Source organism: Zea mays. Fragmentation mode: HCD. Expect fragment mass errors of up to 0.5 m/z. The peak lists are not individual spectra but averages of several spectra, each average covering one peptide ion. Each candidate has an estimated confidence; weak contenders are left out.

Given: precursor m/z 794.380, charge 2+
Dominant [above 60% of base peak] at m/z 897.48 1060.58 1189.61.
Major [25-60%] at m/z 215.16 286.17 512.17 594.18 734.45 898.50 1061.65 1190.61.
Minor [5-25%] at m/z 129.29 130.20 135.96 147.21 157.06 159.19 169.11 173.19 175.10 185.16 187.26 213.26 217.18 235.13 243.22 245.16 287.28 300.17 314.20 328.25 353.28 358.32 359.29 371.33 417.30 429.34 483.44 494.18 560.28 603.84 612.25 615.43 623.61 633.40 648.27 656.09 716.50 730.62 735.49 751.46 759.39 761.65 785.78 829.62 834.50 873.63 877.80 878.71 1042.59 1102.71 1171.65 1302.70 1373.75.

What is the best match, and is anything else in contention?
VDAIEYYTSEIER (99%)

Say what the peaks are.
175.10 y1, 187.26 a2, 215.16 b2, 286.17 b3, 371.33 a4, 417.30 y3, 615.43 y5-H2O, 633.40 y5, 734.45 y6, 735.49 y6 isotope, 785.78 parent-H2O(2+), 897.48 y7, 898.50 y7 isotope, 1042.59 b9, 1060.58 y8, 1061.65 y8 isotope, 1171.65 b10, 1189.61 y9, 1190.61 y9 isotope, 1302.70 y10, 1373.75 y11

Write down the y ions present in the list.
y1, y3, y5, y6, y7, y8, y9, y10 and y11.

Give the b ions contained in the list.
b2, b3, b9 and b10.

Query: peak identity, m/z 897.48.
The ion y7 accounts for m/z 897.48: the last 7 residues (YTSEIER), charge 1+.